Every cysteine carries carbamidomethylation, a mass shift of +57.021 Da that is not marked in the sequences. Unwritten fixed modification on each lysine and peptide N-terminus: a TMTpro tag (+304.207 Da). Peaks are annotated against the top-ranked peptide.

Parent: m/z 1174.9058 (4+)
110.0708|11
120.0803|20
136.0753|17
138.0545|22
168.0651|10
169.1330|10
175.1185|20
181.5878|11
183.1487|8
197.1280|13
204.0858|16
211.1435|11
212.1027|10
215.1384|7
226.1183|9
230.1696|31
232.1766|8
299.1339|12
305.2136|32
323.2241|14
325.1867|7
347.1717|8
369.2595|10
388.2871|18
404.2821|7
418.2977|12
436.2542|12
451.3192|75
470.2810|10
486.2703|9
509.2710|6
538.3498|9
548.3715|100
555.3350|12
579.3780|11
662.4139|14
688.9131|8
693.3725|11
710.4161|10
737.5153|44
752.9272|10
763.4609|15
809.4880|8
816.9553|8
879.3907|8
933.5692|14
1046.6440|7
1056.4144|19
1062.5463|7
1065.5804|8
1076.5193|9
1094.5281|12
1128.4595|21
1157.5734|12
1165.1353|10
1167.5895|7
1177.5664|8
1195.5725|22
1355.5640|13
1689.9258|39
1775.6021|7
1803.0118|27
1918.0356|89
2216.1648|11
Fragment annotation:
- 451.32: y(1) +K
- 548.37: y(2) +P
- 662.41: y(3) +N
- 763.46: y(4) +T
- 933.57: y(6) +GL
- 1046.64: y(7) +L
- 737.52: b(1) +K
- 369.26: b(1)(2+)
- 752.93: b(8)(2+)
- 816.96: b(9)(2+) +Q
- 1689.93: b(10) +G
- 1803.01: b(11) +I
- 1918.04: b(12) +D
- 2216.16: b(15) +PNS
- 169.13: internal-PV-28
- 183.15: internal-PL-28
- 197.13: internal-PV
- 211.14: internal-PL
- 212.10: internal-PN
- 215.14: internal-LT
- 299.13: internal-PNS
- 347.17: internal-FQA
- 486.27: internal-PLFQ
- 509.27: internal-PNSPL
- 120.08: immonium F
- 305.21: tag ion
Best match: KPSPEELDQGIDPNSPLFQAILDNPVVQLGLTNPK 90%
Mods: only the fixed ones | Precursor error: -0.1 ppm | Intensity explained: 57% | Bond coverage: 13 of 34 | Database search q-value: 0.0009 | Species: Mus musculus | Precursor neutral mass: 4695.594 Da
Likely co-fragmented peptide: SVSDGQESTPPTPAPTSGIVGALMEVMQK (3+, m/z 1174.95): y(2) 579.38, b(4) 693.37, y(3) 710.42, y(4) 809.49, b(8) 1094.53, b(9) 1195.57

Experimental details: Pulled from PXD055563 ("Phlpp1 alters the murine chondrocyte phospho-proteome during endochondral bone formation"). The sample originates from Mus musculus. Sample conditions: material: chondrocytes; extract: total protein (unenriched); fraction: 12. The proteins had been digested by trypsin. Tandem mass spectra were obtained on Orbitrap Fusion Lumos.